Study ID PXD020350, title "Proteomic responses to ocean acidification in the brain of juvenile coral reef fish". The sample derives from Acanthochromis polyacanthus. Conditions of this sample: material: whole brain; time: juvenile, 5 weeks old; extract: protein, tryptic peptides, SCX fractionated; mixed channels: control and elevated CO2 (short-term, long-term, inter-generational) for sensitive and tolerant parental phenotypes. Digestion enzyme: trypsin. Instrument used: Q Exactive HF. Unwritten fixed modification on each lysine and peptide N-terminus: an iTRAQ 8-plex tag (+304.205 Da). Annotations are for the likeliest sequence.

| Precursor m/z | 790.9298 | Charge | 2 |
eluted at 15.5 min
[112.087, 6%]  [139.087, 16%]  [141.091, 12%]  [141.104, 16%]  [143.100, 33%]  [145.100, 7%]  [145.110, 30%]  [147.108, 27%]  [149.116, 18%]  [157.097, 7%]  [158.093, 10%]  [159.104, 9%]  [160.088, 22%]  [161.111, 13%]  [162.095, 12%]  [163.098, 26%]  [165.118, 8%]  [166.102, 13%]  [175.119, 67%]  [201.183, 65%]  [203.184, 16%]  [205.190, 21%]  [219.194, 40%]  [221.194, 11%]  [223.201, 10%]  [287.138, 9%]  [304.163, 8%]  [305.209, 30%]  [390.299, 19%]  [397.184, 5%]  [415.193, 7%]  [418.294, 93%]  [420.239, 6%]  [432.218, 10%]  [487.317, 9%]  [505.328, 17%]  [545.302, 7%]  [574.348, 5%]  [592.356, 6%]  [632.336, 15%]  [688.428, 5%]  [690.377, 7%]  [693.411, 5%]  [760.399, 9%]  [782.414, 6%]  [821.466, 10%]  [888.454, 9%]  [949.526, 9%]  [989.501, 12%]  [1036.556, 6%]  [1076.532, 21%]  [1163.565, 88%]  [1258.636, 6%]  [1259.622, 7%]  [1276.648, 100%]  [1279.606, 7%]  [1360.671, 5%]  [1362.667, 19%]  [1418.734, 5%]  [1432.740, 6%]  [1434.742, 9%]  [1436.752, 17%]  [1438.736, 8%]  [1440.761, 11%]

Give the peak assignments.
mz,ion
112.087,immonium R-NH3
158.093,y1-NH3
175.119,y1
287.138,y2-NH3
304.163,y2
390.299,a1
415.193,y3-NH3
418.294,b1
432.218,y3
487.317,b2-H2O
505.328,b2
545.302,y4
574.348,b3-H2O
592.356,b3
632.336,y5
693.411,b4
760.399,y6
782.414,precursor-NH3++
821.466,b5
888.454,y7
949.526,b6
989.501,y8
1036.556,b7
1076.532,y9
1163.565,y10

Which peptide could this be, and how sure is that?
LSSTQQSLQER (very high, 99%)

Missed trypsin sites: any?
Zero.

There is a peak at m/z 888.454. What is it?
m/z 888.454 is labelled y7, which refers to the last 7 residues (QQSLQER), charge 1+.